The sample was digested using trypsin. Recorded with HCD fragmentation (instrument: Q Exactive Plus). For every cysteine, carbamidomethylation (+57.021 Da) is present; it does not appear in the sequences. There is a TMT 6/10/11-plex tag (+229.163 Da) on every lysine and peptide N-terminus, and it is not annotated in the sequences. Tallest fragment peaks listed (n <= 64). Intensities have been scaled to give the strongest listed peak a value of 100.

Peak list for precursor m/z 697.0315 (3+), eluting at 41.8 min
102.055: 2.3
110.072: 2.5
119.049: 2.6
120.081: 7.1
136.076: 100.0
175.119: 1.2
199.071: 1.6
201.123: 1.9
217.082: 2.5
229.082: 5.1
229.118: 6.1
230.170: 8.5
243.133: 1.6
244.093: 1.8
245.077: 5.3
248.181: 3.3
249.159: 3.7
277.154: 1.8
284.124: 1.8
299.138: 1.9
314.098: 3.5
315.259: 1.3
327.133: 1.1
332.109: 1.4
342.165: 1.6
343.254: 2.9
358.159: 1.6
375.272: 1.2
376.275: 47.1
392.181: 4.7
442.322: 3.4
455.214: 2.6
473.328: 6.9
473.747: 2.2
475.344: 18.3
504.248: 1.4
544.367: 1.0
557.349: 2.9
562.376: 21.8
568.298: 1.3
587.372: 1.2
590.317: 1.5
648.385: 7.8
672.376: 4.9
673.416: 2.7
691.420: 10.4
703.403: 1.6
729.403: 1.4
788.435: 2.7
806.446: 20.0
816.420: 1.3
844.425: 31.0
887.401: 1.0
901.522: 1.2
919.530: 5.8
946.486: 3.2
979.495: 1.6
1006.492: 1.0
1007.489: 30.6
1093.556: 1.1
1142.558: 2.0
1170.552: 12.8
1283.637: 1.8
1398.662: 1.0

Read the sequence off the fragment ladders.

The precursor appears at m/z 697.0315 with charge 3+; its neutral mass is 2088.073 Da.

From the C-terminus, the y series, with water plus one proton (19.018) as its origin:
y1 376.275: +357.257 = K(+229.16)
y2 475.344: +99.069 = V
y3 562.376: +87.032 = S
y4 691.420: +129.044 = E
y5 806.446: +115.026 = D
y6 919.530: +113.084 = L/I
Last y -> MH+ (whole peptide): 1169.55 = a stretch of undetermined residues

For the b series, read from the N-terminus and start from a proton (1.007):
b1 343.254: +342.247 = L/I with the terminal +229.16
b2 442.322: +99.068 = V
b3 557.349: +115.027 = D
b4 672.376: +115.027 = D
b5 729.403: +57.027 = G
b6 844.425: +115.022 = D
b7 1007.489: +163.064 = Y
b8 1170.552: +163.063 = Y
b9 1283.637: +113.085 = L/I
b10 1398.662: +115.025 = D

Sequence matched: IVDDGDYYLDESVK (theoretical mass 2088.067 Da). Caveat: nothing in these steps tells L from I.

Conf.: 0.99
Peak assignments:
102.055  immonium E
136.076  immonium Y
199.071  internal-ES-H2O
201.123  internal-LD-CO
217.082  internal-ES
229.118  internal-LD
230.170  cleaved tag
245.077  internal-DE
249.159  internal-YL-CO
277.154  internal-YL
299.138  internal-YY-CO
314.098  internal-DES-H2O
315.259  a1
327.133  internal-YY
332.109  internal-DES
343.254  b1
358.159  internal-LDE
376.275  y1
392.181  internal-YLD
442.322  b2
475.344  y2
544.367  y3-H2O
557.349  b3
562.376  y3
672.376  b4
691.420  y4
729.403  b5
788.435  y5-H2O
806.446  y5
844.425  b6
901.522  y6-H2O
919.530  y6
979.495  a7
1007.489  b7
1142.558  a8
1170.552  b8
1283.637  b9
1398.662  b10